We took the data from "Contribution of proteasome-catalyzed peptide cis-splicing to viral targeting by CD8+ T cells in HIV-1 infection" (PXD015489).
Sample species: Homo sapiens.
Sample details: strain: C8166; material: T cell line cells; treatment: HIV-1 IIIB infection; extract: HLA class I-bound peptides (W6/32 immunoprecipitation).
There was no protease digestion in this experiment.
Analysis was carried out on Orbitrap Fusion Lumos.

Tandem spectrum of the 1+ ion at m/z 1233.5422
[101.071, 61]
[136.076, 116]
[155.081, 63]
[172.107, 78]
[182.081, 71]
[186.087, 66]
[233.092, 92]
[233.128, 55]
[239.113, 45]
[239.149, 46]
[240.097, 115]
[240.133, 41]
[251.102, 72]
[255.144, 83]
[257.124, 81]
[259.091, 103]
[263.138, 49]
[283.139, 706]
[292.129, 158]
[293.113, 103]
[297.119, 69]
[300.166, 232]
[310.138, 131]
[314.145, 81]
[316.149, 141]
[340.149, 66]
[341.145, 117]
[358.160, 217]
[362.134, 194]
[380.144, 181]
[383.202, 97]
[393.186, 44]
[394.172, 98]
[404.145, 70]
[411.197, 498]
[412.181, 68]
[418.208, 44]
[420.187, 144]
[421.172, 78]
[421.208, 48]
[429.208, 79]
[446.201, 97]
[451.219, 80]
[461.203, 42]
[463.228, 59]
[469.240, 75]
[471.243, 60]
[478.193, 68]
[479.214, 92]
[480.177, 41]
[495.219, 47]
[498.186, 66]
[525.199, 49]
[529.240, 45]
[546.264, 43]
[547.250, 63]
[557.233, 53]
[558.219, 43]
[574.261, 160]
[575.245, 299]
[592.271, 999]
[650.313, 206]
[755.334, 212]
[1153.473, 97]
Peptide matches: {"YSEVYPGQQY": "very high"}
Theoretical neutral mass: 1232.5350 Da
Share of listed intensity explained: 53%
Cleavages seen: 7 of 9
Protein match: Zinc finger MIZ domain-containing protein 2 (ZMIZ2, Q8NF64)
Location: 269-278
Protein's organism: Homo sapiens
Neutral mass: 1232.535 Da
Order taken from the database: Y1-S2, G7-Q8
Fragment ions:
| m/z | ion |
|---|---|
| 101.071 | immonium Q |
| 136.076 | immonium Y |
| 182.081 | y1+ |
| 251.102 | b2+ |
| 283.139 | PGQ internal |
| 292.129 | y2-H2O+ |
| 310.138 | y2+ |
| 314.145 | GQQ internal |
| 316.149 | SEV internal |
| 380.144 | b3+ |
| 411.197 | PGQQ internal |
| 420.187 | y3-H2O+ |
| 446.201 | YPGQ internal |
| 451.219 | a4+ |
| 479.214 | b4+ |
| 495.219 | y4+ |
| 575.245 | y5-NH3+ |
| 592.271 | y5+ |
| 755.334 | y6+ |